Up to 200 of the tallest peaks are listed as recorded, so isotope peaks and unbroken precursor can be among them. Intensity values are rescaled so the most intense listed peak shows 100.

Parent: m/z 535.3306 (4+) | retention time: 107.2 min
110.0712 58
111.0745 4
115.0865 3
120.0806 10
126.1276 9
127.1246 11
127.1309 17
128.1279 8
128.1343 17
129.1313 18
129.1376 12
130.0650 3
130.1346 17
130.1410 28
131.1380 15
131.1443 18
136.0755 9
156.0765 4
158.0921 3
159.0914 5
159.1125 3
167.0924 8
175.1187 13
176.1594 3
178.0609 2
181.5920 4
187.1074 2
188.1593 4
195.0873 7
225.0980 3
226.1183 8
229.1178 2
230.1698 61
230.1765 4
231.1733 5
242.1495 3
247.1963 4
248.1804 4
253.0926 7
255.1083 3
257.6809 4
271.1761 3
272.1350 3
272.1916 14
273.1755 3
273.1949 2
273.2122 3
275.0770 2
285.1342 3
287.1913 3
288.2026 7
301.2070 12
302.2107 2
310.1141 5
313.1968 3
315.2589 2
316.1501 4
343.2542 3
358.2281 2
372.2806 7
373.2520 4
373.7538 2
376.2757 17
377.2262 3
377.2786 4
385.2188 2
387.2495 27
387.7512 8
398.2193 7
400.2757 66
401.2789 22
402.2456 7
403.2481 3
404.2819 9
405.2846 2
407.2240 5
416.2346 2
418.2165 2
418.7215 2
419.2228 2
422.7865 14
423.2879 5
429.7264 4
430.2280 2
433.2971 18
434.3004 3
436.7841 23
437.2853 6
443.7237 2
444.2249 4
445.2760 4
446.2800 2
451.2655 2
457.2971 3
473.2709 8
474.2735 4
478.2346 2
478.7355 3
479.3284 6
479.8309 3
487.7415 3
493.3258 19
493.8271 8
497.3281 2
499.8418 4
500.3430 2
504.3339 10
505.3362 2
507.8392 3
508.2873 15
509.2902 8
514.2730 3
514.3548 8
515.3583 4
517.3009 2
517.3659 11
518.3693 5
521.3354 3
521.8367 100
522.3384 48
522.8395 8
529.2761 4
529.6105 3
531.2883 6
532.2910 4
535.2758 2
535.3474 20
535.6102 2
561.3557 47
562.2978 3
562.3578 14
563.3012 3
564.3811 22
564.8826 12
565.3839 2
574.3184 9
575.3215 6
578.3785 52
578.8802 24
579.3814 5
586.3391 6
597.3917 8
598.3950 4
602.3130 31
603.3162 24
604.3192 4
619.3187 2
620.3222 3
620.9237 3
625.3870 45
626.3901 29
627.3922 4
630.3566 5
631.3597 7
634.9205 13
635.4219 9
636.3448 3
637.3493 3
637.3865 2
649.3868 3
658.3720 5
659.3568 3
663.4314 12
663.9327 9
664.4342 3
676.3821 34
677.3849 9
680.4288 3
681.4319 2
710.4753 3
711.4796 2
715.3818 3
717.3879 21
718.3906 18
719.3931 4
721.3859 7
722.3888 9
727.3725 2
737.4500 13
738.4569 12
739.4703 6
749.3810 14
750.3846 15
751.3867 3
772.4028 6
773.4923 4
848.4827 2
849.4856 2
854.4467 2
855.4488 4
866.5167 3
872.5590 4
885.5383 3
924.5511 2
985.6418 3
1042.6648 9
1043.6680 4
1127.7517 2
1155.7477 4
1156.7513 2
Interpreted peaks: {"110.0712": "Imm-H", "111.0745": "Imm-H iso1", "126.1276": "reporter", "127.1246": "reporter", "127.1309": "reporter", "128.1279": "reporter", "128.1343": "reporter", "129.1313": "reporter", "129.1376": "reporter", "130.1346": "reporter", "130.1410": "reporter", "131.1380": "reporter", "131.1443": "reporter", "167.0924": "internal GH-CO", "195.0873": "internal GH", "225.0980": "internal HN(deam)-CO", "229.1178": "internal EV", "230.1698": "whole tag", "231.1733": "whole tag iso1", "253.0926": "internal HN(deam)", "310.1141": "internal GHN(deam)", "376.2757": "y1", "377.2786": "y1 iso1", "385.2188": "y10^3", "387.2495": "b3^2", "387.7512": "b3^2 iso1", "407.2240": "y6^2", "433.2971": "y2", "434.3004": "y2 iso1", "436.7841": "b4^2", "437.2853": "b4^2 iso1", "493.3258": "b5^2", "493.8271": "b5^2 iso1", "504.3339": "y3", "505.3362": "y3 iso1", "521.8367": "b6^2", "522.3384": "b6^2 iso1", "522.8395": "b6^2 iso2", "561.3557": "y4", "562.3578": "y4 iso1", "578.3785": "b7^2", "578.8802": "b7^2 iso1", "579.3814": "b7^2 iso2", "634.9205": "b8^2", "635.4219": "b8^2 iso1", "659.3568": "y5-NH3", "663.4314": "b9^2", "663.9327": "b9^2 iso1", "664.4342": "b9^2 iso2", "676.3821": "y5", "677.3849": "y5 iso1", "773.4923": "b3", "872.5590": "b4", "985.6418": "b5", "1042.6648": "b6", "1043.6680": "b6 iso1", "1127.7517": "a7", "1155.7477": "b7", "1156.7513": "b7 iso1"}
Candidate: (tmt)-K(tmt)GEVIGLLGHN(deam)GAGK(tmt)
Estimated confidence: possible
Next best: (tmt)-K(tmt)GEVLGLLGHN(deam)GAGK(tmt), possible
The sequence fits with Ile and with Leu.
Precursor neutral mass: 2137.293 Da

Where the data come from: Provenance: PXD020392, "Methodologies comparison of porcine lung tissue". The sample material stems from Sus scrofa domesticus. The study compares lung proteomes of control pigs and pigs that breathed hydrogen sulfide, using this as a test case for MS2, SPS-MS3 and real-time-search MS3 acquisition of TMT-labelled peptides. All conditions are pooled in one TMT 11-plex, so each run holds a mix of control and H2S samples and differs only in acquisition method. The protease used was trypsin. For these measurements the instrument was Orbitrap Fusion Lumos and fragmentation was done by HCD.